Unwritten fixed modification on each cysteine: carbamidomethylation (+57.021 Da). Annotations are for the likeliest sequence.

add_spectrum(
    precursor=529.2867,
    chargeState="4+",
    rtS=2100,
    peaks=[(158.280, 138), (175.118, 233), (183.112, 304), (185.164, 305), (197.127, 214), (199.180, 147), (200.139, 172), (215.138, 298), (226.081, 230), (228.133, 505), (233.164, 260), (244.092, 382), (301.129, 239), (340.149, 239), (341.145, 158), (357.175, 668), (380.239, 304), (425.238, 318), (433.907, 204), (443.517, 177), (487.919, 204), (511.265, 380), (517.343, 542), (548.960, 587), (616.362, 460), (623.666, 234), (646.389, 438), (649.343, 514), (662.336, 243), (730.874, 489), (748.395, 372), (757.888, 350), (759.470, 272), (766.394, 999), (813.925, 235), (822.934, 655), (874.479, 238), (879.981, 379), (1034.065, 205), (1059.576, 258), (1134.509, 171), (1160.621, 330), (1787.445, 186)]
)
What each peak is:
| m/z | ion |
|---|---|
| 175.118 | y1 +R |
| 517.343 | y4 +TIK |
| 646.389 | y5 +E |
| 759.470 | y6 +L |
| 380.239 | y6²⁺ |
| 1059.576 | y9 +GQD |
| 1160.621 | y10 +T |
| 649.343 | y11²⁺ +H |
| 730.874 | y12²⁺ +Y |
| 766.394 | y13²⁺ +A |
| 511.265 | y13³⁺ |
| 822.934 | y14²⁺ +L |
| 548.960 | y14³⁺ |
| 228.133 | b2 +LN |
| 357.175 | b3 +E |
| 757.888 | y13-NH3²⁺ |
| 813.925 | y14-H2O²⁺ |
| 340.149 | b3-NH3 |
| 200.139 | a2 |
| 197.127 | int TI-H2O |
| 215.138 | int TI |
| 226.081 | int NE-H2O |
| 244.092 | int NE |
| 301.129 | int YH |
Putative peptide: LNELLAYHTGQDLETIKR (confidence 99%)
Intensity explained: 67% | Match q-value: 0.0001 | Measured neutral mass: 2113.118 Da | Stretches of unproven order: L1-N2, G10-D12, T15-K17

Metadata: The digest was prepared with trypsin. Acquisition details: instrument Orbitrap Fusion Lumos, fragmentation HCD.